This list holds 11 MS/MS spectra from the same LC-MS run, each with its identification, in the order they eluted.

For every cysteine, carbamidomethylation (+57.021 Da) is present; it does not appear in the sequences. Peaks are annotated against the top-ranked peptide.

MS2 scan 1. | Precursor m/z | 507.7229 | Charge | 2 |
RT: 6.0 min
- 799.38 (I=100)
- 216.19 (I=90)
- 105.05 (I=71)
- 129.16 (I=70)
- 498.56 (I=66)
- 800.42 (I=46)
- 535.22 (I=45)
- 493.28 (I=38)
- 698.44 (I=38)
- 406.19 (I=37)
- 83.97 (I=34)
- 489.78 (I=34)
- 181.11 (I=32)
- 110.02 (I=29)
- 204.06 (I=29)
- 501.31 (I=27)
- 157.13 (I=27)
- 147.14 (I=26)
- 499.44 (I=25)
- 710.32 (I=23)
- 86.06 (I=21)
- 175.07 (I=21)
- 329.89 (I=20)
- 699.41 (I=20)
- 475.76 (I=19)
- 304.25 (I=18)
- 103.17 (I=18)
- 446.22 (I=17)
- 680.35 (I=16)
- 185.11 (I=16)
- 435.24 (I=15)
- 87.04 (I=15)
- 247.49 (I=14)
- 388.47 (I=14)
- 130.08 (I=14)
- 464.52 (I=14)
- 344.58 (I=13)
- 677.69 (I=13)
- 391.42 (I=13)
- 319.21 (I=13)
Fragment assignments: 147.14 y1 | 319.21 y3 | 406.19 y4 | 535.22 y5 | 698.44 y6 | 799.38 y7 | 464.52 y8²⁺ | 216.19 b2 | 129.16 y1-H2O | 680.35 y6-H2O | 204.06 y2 or y4²⁺ | 498.56 precursor-H2O²⁺ | 699.41 y6 isotope | 800.42 y7 isotope
Best match: SQTYESDGK
Estimated probability: 0.99
Intensity explained: 50%
From protein: Disintegrin and metalloproteinase domain-containing protein 9 (ADAM9, Q13443)
Protein positions: 733-741
Precursor neutral mass: 1013.431 Da
Order taken from the database: D7-G8

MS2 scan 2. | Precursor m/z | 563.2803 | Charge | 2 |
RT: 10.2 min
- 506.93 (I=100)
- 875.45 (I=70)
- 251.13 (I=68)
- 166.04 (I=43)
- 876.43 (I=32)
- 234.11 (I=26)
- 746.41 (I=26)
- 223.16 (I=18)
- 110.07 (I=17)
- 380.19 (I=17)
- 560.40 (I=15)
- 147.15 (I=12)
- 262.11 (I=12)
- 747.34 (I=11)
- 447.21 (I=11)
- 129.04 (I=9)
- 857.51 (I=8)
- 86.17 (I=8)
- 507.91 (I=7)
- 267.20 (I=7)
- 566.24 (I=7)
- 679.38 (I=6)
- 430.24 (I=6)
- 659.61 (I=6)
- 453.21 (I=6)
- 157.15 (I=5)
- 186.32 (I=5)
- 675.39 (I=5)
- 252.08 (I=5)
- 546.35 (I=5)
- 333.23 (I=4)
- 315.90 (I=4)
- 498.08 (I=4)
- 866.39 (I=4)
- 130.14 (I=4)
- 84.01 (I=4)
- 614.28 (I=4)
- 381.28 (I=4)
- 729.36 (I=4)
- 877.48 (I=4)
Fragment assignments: 147.15 y1 | 262.11 y2 | 333.23 y3 | 447.21 y4 | 560.40 y5 | 675.39 y6 | 746.41 y7 | 875.45 y8 | 506.93 y9²⁺ | 251.13 b2 | 380.19 b3 | 566.24 b5 | 679.38 b6 | 129.04 y1-H2O | 430.24 y4-NH3 | 729.36 y7-NH3 | 857.51 y8-H2O | 234.11 b2-NH3 | 223.16 a2 | 110.07 immonium H | 381.28 b3 isotope | 747.34 y7 isotope | 876.43 y8 isotope
Best match: IHEADINADK
Estimated probability: 0.99
Intensity explained: 80%
From protein: Serine incorporator 3 (SERINC3, Q13530)
Protein positions: 78-87
Precursor neutral mass: 1124.546 Da
Order taken from the database: none

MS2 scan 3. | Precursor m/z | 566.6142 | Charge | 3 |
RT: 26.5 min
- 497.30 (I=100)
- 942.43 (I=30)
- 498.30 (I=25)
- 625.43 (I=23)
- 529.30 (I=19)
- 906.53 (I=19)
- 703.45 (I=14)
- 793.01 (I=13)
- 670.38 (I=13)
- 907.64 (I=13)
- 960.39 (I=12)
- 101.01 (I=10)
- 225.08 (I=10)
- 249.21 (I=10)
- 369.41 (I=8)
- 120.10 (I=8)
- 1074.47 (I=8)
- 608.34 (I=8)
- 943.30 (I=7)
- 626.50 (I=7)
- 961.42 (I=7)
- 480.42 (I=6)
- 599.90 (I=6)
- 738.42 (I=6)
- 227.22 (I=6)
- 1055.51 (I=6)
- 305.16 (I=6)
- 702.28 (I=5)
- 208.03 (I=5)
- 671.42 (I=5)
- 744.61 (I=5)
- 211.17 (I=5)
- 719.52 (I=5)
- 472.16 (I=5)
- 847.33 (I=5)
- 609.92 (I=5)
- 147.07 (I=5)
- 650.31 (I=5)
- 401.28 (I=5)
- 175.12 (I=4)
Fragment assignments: 147.07 y1 | 497.30 y4 | 249.21 y4²⁺ | 625.43 y5 | 738.42 y6 | 599.90 y12²⁺ | 744.61 y14²⁺ | 793.01 y15²⁺ | 211.17 b2 | 960.39 b10 | 608.34 y5-NH3 | 942.43 b10-H2O | 1055.51 b11-H2O | 529.30 y15³⁺ or a5 | 498.30 y4 isotope | 626.50 y5 isotope | 943.30 b10-H2O isotope | 961.42 b10 isotope
Best match: LPECGSGDGSLQPPRK
Estimated probability: 0.90
Intensity explained: 64%
From protein: DNA-directed RNA polymerase, mitochondrial (POLRMT, O00411)
Protein positions: 91-106
Precursor neutral mass: 1696.821 Da
Order taken from the database: E3-C4, G5-S10, P13-R15

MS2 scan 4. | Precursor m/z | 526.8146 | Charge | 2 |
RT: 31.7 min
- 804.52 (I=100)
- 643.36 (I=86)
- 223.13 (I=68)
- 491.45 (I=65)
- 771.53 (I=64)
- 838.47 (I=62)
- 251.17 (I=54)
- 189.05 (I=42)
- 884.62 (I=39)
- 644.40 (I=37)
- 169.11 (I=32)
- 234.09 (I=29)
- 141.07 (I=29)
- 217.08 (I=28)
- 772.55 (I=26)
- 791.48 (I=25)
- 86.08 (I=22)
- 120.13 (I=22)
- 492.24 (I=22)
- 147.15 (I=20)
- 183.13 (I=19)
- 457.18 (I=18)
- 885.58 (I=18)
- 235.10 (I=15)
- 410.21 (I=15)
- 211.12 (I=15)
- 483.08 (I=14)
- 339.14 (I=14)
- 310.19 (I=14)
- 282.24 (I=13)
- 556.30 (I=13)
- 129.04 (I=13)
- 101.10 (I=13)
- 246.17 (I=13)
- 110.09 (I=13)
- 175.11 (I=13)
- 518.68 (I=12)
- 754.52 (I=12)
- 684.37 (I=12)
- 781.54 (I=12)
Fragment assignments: 175.11 y1 | 643.36 y5 | 771.53 y6 | 884.62 y7 | 169.11 b2 | 282.24 b3 | 410.21 b4 | 754.52 y6-NH3 | 141.07 a2 | 86.08 immonium L/I | 644.40 y5 isotope | 772.55 y6 isotope | 885.58 y7 isotope
Best match: [Gln->pyro-Glu]-QGIQNLLKR
Estimated probability: 0.95
Intensity explained: 35%
From protein: Olfactory receptor 56A4 (OR56A4, Q8NGH8)
Protein positions: 304-312
Precursor neutral mass: 1051.615 Da
Order taken from the database: Q1-G2, N5-K8

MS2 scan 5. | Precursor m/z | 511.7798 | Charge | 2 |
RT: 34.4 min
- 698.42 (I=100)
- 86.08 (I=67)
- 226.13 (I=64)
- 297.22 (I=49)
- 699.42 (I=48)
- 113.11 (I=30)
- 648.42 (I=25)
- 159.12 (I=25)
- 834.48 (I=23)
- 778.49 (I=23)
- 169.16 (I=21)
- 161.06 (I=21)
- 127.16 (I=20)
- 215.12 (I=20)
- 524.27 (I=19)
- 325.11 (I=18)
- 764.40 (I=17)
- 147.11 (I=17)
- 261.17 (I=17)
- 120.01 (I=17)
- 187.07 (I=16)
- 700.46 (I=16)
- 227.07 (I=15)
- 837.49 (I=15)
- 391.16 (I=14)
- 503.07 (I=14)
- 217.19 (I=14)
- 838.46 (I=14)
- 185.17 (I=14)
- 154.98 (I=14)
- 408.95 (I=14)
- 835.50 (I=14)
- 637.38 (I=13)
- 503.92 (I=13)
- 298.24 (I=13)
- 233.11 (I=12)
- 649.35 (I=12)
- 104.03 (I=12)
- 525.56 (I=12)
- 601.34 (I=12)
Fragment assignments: 147.11 y1 | 601.34 y5 | 698.42 y6 | 154.98 b2 | 226.13 b3 | 325.11 b4 | 648.42 b7 | 127.16 a2 | 297.22 a4 | 503.07 precursor-H2O²⁺ | 86.08 immonium L/I | 649.35 b7 isotope | 699.42 y6 isotope
Best match: GPAVPPELDK
Estimated probability: 0.99
Intensity explained: 50%
From protein: Protein sprouty homolog 4 (SPRY4, Q9C004)
Protein positions: 145-154
Precursor neutral mass: 1021.545 Da
Order taken from the database: G1-P2, P6-E7, L8-D9

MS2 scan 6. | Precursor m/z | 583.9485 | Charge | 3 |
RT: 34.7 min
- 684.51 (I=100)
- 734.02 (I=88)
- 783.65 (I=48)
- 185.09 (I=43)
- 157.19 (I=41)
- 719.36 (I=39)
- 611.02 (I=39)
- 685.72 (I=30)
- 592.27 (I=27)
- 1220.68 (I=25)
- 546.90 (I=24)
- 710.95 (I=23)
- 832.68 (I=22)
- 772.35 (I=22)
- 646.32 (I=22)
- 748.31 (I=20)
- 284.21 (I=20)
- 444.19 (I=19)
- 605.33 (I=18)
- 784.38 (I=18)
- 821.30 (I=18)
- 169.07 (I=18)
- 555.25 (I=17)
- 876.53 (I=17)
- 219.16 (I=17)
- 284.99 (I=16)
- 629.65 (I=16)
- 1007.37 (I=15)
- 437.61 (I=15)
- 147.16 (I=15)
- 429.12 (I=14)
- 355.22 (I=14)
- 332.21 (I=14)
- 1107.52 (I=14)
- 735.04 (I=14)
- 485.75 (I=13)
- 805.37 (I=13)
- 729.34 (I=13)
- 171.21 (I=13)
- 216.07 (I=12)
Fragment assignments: 147.16 y1 | 646.32 y5 | 876.53 y7 | 1220.68 y10 | 611.02 y10²⁺ | 684.51 y11²⁺ | 734.02 y12²⁺ | 783.65 y13²⁺ | 555.25 y14³⁺ | 185.09 b2 | 284.21 b3 | 437.61 b8²⁺ | 157.19 a2 | 355.22 a4
Best match: SPVVFSQEDDREVDK
Estimated probability: 0.99
Intensity explained: 51%
From protein: Histamine H1 receptor (HRH1, P35367)
Protein positions: 285-299
Precursor neutral mass: 1748.824 Da
Order taken from the database: S6-E8, R11-D14

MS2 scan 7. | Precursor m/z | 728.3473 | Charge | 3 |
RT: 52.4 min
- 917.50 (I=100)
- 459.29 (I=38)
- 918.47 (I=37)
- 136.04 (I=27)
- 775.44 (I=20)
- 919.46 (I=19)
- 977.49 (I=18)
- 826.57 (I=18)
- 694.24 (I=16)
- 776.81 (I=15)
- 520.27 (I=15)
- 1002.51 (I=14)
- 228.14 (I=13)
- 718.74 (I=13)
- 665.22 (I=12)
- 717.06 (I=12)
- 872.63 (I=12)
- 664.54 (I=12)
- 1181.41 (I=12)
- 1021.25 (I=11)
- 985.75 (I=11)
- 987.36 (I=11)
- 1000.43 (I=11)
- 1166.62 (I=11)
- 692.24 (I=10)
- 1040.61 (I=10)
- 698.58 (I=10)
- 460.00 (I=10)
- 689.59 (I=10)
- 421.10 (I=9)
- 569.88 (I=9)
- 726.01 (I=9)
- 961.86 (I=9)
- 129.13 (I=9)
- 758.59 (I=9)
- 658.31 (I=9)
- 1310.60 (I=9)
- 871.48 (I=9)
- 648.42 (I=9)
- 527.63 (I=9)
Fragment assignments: 520.27 y5 | 692.24 y7 | 917.50 y9 | 459.29 y9²⁺ | 1181.41 y11 | 775.44 b6 | 1002.51 b8 | 129.13 y1-H2O | 1000.43 y10-H2O | 136.04 immonium Y | 918.47 y9 isotope
Best match: ILQEYQVQYTPQGDSDNGK
Estimated probability: 0.90
Intensity explained: 47%
From protein: Glutaminase kidney isoform, mitochondrial (GLS, O94925)
Protein positions: 638-656
Precursor neutral mass: 2182.020 Da
Order taken from the database: I1-Q6, V7-Q8, Y9-T10, P11-Q12, G13-D14, S15-K19

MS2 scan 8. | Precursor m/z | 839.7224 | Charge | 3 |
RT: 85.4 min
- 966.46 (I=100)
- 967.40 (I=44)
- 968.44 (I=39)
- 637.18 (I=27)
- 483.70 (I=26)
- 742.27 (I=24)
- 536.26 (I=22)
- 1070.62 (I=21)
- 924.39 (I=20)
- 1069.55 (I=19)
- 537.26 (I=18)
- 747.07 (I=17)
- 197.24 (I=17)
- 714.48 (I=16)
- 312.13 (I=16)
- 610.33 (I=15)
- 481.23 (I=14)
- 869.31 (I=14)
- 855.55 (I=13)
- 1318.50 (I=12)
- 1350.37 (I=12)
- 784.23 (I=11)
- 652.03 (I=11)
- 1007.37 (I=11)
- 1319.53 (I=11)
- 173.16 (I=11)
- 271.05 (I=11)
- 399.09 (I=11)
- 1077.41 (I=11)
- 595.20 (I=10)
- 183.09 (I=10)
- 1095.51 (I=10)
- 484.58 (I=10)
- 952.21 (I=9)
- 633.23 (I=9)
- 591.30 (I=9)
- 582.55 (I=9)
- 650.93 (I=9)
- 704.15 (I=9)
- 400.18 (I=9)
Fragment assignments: 869.31 y8 | 966.46 y9 | 483.70 y9²⁺ | 1095.51 y10 | 924.39 b9 | 633.23 y6-H2O | 1077.41 y10-H2O | 183.09 b2-H2O | 173.16 a2 | 967.40 y9 isotope
Best match: SLSPVDPVEPISNSEPSMNSDMGK
Estimated probability: 0.90
Intensity explained: 37%
From protein: Vezatin (VEZT, Q9HBM0)
Protein positions: 615-638
Precursor neutral mass: 2516.145 Da
Order taken from the database: S1-E9, P10-S14, S17-K24

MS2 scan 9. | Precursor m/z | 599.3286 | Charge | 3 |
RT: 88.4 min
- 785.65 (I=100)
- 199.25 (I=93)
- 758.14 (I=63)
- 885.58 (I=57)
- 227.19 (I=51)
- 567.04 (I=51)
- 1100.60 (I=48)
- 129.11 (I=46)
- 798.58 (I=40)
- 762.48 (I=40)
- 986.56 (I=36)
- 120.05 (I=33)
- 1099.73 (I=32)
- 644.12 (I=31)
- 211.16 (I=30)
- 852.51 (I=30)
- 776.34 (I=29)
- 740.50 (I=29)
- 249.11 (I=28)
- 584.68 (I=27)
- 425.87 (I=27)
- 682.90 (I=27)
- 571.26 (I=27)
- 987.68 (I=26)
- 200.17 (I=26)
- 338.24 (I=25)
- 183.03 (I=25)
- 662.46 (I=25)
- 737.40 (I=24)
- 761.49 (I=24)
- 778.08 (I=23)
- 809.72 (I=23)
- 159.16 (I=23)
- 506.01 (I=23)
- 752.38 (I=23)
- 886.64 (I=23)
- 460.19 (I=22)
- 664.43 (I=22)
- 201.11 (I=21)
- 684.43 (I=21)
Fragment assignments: 338.24 y2 | 798.58 y6 | 885.58 y7 | 1099.73 y9 | 785.65 y14²⁺ | 227.19 b2 | 199.25 a2 | 886.64 y7 isotope
Best match: ILGADNIDVSHPIIYR
Estimated probability: 0.90
Intensity explained: 31%
From protein: Protein fem-1 homolog B (FEM1B, Q9UK73)
Protein positions: 335-350
Precursor neutral mass: 1794.964 Da
Order taken from the database: G3-I7, D8-V9, H11-I14, Y15-R16

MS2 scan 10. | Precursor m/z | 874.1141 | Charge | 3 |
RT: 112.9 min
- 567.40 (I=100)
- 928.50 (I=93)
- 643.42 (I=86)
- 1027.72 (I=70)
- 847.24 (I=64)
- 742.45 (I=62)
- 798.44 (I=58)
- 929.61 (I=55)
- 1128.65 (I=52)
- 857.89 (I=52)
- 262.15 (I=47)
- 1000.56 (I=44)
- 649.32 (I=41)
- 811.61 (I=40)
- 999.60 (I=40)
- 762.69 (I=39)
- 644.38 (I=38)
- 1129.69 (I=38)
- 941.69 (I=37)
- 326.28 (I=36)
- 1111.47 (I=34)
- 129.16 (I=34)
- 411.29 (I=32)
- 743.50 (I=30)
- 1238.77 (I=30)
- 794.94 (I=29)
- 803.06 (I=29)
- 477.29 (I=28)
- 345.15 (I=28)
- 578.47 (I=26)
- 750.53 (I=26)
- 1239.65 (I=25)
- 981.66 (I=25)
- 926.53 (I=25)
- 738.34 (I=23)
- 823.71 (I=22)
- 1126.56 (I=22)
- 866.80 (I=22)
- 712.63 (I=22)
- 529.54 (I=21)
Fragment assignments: 345.15 y3 | 529.54 y5 | 643.42 y6 | 742.45 y7 | 928.50 y8 | 999.60 y9 | 1128.65 y10 | 1027.72 y18²⁺ | 567.40 b5 | 811.61 b14²⁺ | 847.24 b15²⁺ | 981.66 y9-H2O | 738.34 b13-NH3²⁺ or b13-H2O²⁺ | 644.38 y6 isotope | 743.50 y7 isotope | 929.61 y8 isotope | 1129.69 y10 isotope
Best match: KLPEVPPSEEEEQEAWVNALLGR
Estimated probability: 0.90
Intensity explained: 53%
From protein: Testis-expressed protein 2 (TEX2, Q8IWB9)
Protein positions: 808-830
Precursor neutral mass: 2619.320 Da
Order taken from the database: K1-V5, P6-Q13, A19-L20, L21-R23

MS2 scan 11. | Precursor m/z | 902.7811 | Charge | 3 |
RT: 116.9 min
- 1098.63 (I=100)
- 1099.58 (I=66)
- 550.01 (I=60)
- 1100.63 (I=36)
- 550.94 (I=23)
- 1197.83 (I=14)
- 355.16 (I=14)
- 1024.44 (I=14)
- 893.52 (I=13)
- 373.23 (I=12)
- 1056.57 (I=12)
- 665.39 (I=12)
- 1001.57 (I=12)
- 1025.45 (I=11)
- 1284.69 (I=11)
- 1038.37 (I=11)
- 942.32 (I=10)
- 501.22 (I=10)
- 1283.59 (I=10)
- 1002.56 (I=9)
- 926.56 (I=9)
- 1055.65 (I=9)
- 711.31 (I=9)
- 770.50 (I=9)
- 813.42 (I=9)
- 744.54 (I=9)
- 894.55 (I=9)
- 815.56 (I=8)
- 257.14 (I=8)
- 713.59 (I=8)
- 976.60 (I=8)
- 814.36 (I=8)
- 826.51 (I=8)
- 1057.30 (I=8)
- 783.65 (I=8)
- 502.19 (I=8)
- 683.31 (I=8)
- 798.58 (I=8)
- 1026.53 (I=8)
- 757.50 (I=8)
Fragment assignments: 1001.57 y8 | 1098.63 y9 | 550.01 y9²⁺ | 826.51 y14²⁺ | 373.23 b3 | 683.31 b5 | 942.32 b7 | 1055.65 b8 | 257.14 y2-H2O | 757.50 y6-H2O | 355.16 b3-H2O | 665.39 b5-H2O | 501.22 y8²⁺ or y4-H2O | 1099.58 y9 isotope
Best match: ENEFYMQLLQQALPPEQQMLQK
Estimated probability: 0.90
Intensity explained: 54%
From protein: Macoilin (MACO1, Q8N5G2)
Protein positions: 189-210
Precursor neutral mass: 2705.321 Da
Order taken from the database: E1-E3, F4-Y5, M6-Q7, L9-L13, P15-K22

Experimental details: The origin of the sample is Homo sapiens. Enzyme used for proteolysis: trypsin. Peptides were fragmented with HCD and the spectra were recorded on Orbitrap Eclipse. Fragment m/z values are accurate only to about 0.5.